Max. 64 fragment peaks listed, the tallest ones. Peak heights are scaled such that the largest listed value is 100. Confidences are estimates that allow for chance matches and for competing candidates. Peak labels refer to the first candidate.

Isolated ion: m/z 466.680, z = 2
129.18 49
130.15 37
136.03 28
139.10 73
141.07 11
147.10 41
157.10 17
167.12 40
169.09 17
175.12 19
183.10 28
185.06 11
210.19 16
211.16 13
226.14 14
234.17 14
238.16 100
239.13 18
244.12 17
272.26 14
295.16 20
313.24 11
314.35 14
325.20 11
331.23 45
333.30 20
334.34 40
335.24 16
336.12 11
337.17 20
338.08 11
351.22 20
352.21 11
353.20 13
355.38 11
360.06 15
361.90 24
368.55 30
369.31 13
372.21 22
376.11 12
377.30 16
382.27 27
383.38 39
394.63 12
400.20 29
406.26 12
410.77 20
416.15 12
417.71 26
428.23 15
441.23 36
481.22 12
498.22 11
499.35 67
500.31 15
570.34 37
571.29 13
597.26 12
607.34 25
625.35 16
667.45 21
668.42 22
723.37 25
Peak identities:
ion	m/z
y1-H2O+	129.18
y1+	147.10
b2-H3PO4+	167.12
y2+	234.17
b3-H3PO4+	238.16
y3-H2O+	313.24
y3+	331.23
b4-H3PO4+	337.17
y7++	383.38
y4-H3PO4+	400.20
y4+	498.22
y5-H3PO4+	499.35
y5-H3PO4+ isotope	500.31
y6-H3PO4+	570.34
y6-H3PO4+ isotope	571.29
y5+	597.26
y7-H3PO4+	667.45
y6+	668.42
First choice: S[Phospho]PAVS[Phospho]PSK (confident, 99%)
Modifications: phosphorylation on S1 and phosphorylation on S5; Calculated mass: 931.3453 Da; From protein: Beta-adducin (Add2, Q9QYB8); Residues: 614-621; Taxon: Mus musculus

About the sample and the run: Source organism: Mus musculus. Recorded on Orbitrap Fusion Lumos. MS2 resolution: low (0.5 m/z tolerance).